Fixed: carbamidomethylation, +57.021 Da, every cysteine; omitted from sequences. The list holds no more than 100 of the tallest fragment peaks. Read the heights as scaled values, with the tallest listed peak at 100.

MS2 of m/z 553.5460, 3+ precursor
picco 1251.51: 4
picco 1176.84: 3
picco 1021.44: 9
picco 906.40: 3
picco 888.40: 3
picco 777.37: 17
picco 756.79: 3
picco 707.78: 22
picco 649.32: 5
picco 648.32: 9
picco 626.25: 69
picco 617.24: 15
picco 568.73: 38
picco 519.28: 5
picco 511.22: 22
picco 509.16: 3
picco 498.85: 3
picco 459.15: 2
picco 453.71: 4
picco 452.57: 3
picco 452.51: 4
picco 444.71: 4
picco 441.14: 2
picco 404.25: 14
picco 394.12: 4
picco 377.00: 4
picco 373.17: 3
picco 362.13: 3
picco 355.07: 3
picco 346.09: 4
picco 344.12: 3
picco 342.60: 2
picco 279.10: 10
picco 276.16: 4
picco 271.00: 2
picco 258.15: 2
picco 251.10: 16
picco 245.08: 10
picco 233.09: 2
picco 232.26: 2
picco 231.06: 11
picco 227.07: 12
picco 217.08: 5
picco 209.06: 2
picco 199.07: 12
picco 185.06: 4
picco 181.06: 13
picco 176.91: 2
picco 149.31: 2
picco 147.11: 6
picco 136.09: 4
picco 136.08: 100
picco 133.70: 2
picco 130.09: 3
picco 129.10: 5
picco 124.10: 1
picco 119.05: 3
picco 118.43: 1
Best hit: EDYDDDEEEDKEK (99%)
Mass error: +2.8 ppm
Matched intensity: 83%
Species: Homo sapiens
Order not shown by the fragments: E1-D2
Annotated peaks: 129.10 (y1-H2O) | 130.09 (y1-NH3) | 136.08 (immonium Y) | 147.11 (y1) | 217.08 (a2) | 227.07 (b2-H2O) | 231.06 (DD internal) | 245.08 (b2) | 251.10 (DY-CO internal) | 258.15 (y2-H2O) | 276.16 (y2) | 279.10 (DY internal) | 346.09 (DDD internal) | 373.17 (EDK internal) | 394.12 (DYD internal) | 404.25 (y3) | 444.71 (y7-H2O(2+)) | 453.71 (y7(2+)) | 509.16 (DYDD internal) | 511.22 (y8(2+)) | 519.28 (y4) | 568.73 (y9(2+)) | 617.24 (y10-H2O(2+)) | 626.25 (y10(2+)) | 648.32 (y5) | 707.78 (y11(2+)) | 756.79 (y12-NH3(2+)) | 777.37 (y6) | 888.40 (y7-H2O) | 906.40 (y7) | 1021.44 (y8)

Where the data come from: Sampled organism(s): Homo sapiens. The peptide ions were fragmented by HCD.